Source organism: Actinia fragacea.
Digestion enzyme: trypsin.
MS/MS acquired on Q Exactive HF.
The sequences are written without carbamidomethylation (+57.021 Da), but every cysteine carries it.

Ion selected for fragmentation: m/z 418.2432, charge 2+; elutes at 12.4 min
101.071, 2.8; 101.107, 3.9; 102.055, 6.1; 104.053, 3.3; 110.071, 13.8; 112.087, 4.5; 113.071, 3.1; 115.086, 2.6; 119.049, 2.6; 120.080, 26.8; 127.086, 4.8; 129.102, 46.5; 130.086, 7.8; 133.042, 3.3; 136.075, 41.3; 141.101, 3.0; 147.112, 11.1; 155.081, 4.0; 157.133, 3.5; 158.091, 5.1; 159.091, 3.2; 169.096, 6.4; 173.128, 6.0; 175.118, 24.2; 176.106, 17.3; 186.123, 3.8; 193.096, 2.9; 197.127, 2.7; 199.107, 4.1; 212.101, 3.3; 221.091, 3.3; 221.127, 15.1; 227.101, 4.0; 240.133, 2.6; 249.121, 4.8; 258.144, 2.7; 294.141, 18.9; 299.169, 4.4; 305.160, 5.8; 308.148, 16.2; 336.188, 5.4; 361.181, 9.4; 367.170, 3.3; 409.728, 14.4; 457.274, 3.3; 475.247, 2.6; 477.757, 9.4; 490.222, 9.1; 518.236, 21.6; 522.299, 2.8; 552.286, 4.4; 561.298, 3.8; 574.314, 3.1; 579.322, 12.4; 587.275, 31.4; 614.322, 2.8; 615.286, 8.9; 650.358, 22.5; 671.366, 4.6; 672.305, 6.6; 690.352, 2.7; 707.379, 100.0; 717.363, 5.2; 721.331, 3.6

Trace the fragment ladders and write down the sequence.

Charge 2+ and m/z 418.2432 put the neutral mass of the precursor at 834.472 Da.

Series: y; read from: C-terminus; start: water plus a proton (19.018):
y1 175.118: +156.100 = R
y 522.299: +347.181 = a gap that this step does not resolve
y 579.322: +57.023 = G
y 650.358: +71.036 = A
y 707.379: +57.021 = G
Delta (MH+ - last y): 128.10 = K

The steps fix KGAG[347.181 Da]R, where a mass stands for residues that they leave open.

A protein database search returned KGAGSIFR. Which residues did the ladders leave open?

347.181: SIF, 347.185 by calculation
Total: 834.471 Da calculated, 834.472 Da from the precursor.

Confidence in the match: 99%
Assigned peaks: 175.118 [y1]; 522.299 [y4]; 579.322 [y5]; 650.358 [y6]; 707.379 [y7]; 186.123 [b2]; 158.091 [y1-NH3]; 305.160 [y2-NH3]; 690.352 [y7-NH3]; 169.096 [b2-NH3]; 240.133 [b3-NH3]; 101.107 [a1]; 409.728 [precursor-NH3^2+]; 258.144 [internal GSI]; 112.087 [imm. R-NH3]; 120.080 [imm. F]